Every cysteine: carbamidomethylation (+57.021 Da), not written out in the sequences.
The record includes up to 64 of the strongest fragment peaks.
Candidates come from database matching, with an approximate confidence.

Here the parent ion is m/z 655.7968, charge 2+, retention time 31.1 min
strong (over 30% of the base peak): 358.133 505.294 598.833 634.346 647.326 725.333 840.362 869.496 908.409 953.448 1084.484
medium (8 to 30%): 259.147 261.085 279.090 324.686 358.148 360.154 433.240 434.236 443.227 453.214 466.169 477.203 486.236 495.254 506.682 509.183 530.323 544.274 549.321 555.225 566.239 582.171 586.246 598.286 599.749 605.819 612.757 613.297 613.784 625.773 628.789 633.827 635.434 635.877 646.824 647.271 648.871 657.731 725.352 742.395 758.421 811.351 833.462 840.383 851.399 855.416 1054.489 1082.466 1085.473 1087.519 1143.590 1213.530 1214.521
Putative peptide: PEMIDYEGTQK
Match confidence: 0.99
Other candidates: none close
Intensity explained: 19%; Cleavages seen: 6 of 10; Termini: one end was not made by the enzyme; Order not shown by the fragments: Y6-E7, G8-K11
Fragment ions:
m/z 953.448: y8
m/z 1084.484: y9
m/z 544.274: y5-H2O
m/z 433.240: y4
m/z 725.352: y6
m/z 358.148: b3
m/z 840.383: y7
m/z 586.246: b5
m/z 1213.530: y10
m/z 453.214: b4-H2O

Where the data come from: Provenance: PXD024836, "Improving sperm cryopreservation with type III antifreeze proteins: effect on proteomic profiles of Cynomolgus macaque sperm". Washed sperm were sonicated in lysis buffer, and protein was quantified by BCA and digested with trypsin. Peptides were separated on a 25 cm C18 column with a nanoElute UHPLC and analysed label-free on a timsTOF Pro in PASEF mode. Recorded for this sample: organism: Macaca fascicularis; material: sperm. The protein sample was treated with trypsin for digestion. Acquisition instrument: timsTOF Pro.